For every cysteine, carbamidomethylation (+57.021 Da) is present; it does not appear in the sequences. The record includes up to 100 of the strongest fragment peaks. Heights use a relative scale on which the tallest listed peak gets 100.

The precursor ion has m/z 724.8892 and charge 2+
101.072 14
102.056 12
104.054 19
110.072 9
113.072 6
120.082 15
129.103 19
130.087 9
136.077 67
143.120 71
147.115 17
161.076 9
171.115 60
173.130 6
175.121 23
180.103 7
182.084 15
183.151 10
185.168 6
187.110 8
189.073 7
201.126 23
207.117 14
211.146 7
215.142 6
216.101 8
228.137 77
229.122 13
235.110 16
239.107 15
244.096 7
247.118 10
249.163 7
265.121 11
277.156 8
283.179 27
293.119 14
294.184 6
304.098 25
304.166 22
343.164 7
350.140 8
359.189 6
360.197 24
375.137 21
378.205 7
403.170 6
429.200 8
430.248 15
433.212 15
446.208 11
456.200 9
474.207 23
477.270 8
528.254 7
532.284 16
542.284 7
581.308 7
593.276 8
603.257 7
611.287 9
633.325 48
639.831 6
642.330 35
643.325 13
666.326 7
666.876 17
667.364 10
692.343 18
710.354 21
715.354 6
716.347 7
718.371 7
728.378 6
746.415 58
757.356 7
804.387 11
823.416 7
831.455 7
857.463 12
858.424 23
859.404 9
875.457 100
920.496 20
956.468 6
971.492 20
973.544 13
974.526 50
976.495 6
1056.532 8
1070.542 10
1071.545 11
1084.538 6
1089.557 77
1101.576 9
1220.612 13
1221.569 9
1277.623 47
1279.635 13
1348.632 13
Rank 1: GISSSSVLHGMVFK (0.45) / something unlisted (0.55)
Measured neutral mass: 1447.764 Da
Ions assigned:
y1	147.115
y2	294.184
y5	581.308
y6	718.371
y7	831.455
y12++	639.831
b2	171.115
b11	1056.532
y1-H2O	129.103
y1-NH3	130.087
y2-NH3	277.156
a2	143.120
imm M	104.054
imm H	110.072
imm F	120.082

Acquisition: Source species: Homo sapiens. Digestion protease: trypsin. Note that the data were acquired on Q Exactive with HCD fragmentation.